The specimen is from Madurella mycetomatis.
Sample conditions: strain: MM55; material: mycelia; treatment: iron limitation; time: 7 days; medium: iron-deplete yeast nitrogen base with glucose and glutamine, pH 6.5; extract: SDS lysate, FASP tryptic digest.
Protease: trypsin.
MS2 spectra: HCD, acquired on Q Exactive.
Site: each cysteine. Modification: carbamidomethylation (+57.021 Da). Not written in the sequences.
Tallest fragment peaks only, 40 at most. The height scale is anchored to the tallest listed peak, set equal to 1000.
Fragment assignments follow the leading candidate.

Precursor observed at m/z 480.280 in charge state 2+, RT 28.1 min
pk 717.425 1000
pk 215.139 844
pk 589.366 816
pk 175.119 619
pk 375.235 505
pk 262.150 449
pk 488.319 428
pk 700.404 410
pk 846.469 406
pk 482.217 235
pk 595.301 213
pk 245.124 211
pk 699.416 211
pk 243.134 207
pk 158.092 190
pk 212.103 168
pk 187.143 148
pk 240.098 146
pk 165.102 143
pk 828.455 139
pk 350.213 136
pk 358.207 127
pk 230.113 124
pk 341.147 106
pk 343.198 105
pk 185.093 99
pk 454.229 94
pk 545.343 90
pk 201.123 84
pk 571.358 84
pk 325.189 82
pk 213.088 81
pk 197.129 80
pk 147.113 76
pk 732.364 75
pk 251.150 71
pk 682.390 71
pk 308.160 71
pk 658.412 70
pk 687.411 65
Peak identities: y1 (175.12) | y2 (262.15) | y3 (375.24) | y4 (488.32) | y5 (589.37) | y6 (717.43) | y7 (846.47) | b2 (243.13) | y1-NH3 (158.09) | y2-NH3 (245.12) | y3-NH3 (358.21) | y5-H2O (571.36) | y6-H2O (699.42) | y6-NH3 (700.40) | y6-H2O(2+) (350.21) | y7-H2O (828.46) | b4-H2O (454.23) | a2 (215.14) | a3 (343.20) | int LS (201.12) | int QT-H2O (212.10) | int QT (230.11)
Peptide: LEQTLLSR
Confidence: secure
Close rivals: nothing close
Monoisotopic mass: 958.5447 Da
Explained intensity: 79%
Bonds covered: 7 of 7
Protein's organism: Madurella mycetomatis
Measured neutral mass: 958.545 Da
Residues the ladder does not order: none